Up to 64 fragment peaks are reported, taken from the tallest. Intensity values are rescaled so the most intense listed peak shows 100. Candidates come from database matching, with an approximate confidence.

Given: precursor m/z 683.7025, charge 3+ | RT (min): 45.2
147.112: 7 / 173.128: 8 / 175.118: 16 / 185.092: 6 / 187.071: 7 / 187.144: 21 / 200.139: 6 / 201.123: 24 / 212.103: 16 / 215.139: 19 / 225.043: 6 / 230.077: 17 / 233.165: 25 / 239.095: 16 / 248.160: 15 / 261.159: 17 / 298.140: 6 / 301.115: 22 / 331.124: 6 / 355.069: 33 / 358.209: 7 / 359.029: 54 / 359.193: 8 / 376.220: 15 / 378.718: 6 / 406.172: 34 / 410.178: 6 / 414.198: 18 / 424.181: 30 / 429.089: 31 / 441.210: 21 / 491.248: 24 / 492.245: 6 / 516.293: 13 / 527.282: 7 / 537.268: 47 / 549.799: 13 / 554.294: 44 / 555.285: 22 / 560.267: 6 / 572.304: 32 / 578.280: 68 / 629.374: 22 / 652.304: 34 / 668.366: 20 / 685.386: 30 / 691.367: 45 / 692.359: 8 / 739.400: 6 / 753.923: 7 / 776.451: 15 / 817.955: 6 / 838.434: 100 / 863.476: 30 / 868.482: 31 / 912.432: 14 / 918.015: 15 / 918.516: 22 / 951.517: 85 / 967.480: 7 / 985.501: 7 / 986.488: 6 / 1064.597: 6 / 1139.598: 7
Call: [+57.0215]-QATTIIADNIIFLSDQTK
Assignment confidence: leaning, 70%
Close rivals: -
Peak labels: y1 (147.112), y2 (248.160), y3 (376.220), y4 (491.248), y5 (578.280), y6 (691.367), y7 (838.434), y8 (951.517), y9 (1064.597), y13 2+ (739.400), b5 (572.304), b6 (685.386), b9 (985.501), y3-H2O (358.209), y3-NH3 (359.193), y5-H2O (560.267), b4-H2O (441.210), b5-H2O (554.294), b5-NH3 (555.285), b6-NH3 (668.366), b9-H2O (967.480), int. LS-CO (173.128), int. AD (187.071), int. TI-CO (187.144), int. LS (201.123), int. TI (215.139), int. DN (230.077), int. IF-CO (233.165), int. IF (261.159), int. ADN (301.115), int. SDQ (331.124), int. IADN (414.198)

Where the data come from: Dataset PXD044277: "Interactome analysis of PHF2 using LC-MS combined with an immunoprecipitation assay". Species: Homo sapiens. Experimental condition: strain: HepG2; material: cells; genotype: overexpression of Flag/SBP-tagged PHF2; extract: anti-Flag affinity pull-down; treatment: bait: Flag/SBP-PHF2. Proteolytic enzyme: trypsin. Fragmentation by HCD; spectra measured on Q Exactive.